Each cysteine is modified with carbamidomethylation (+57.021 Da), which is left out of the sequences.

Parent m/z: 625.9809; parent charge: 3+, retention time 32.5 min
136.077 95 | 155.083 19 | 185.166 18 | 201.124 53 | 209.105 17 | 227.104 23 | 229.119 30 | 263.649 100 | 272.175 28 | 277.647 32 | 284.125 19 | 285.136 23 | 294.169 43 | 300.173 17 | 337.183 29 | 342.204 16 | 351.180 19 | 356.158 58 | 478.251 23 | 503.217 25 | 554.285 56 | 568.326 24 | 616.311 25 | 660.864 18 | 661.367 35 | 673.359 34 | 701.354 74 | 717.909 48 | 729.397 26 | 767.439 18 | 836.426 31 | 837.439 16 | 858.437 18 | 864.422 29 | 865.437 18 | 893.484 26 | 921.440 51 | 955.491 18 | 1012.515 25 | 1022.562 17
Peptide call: RHPYFYGPELLFHAE, probability 99%
Monoisotopic mass: 1874.9104 Da
Precursor mass error: +5.6 ppm
Intensity explained: 59%
Backbone bonds with an ion: 9 of 14
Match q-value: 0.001
Measured neutral mass: 1874.921 Da
Termini: one end was not made by the enzyme
Residues whose order the peaks leave open: R1-H2, P3-Y4, L11-F12, H13-E15
Interpreted peaks: 136.077 [Imm-Y], 155.083 [internal GP], 209.105 [internal HA], 227.104 [internal PE], 277.647 [b4++], 284.125 [internal GPE], 285.136 [internal FH], 294.169 [b2], 351.180 [b5++], 356.158 [y3], 478.251 [y8++], 554.285 [b4], 616.311 [y5], 673.359 [a5], 701.354 [b5], 729.397 [y6], 836.426 [a6], 858.437 [y7], 864.422 [b6], 921.440 [b7], 955.491 [y8], 1012.515 [y9]

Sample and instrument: The sample under study is from Equus caballus. Experimental condition: material: airway mucus from bronchoalveolar lavage fluid; extract: Alcian Blue precipitated mucus pellet, FASP tryptic digest. The enzyme used for digestion was trypsin. Spectra from Q Exactive HF, fragmentation method HCD.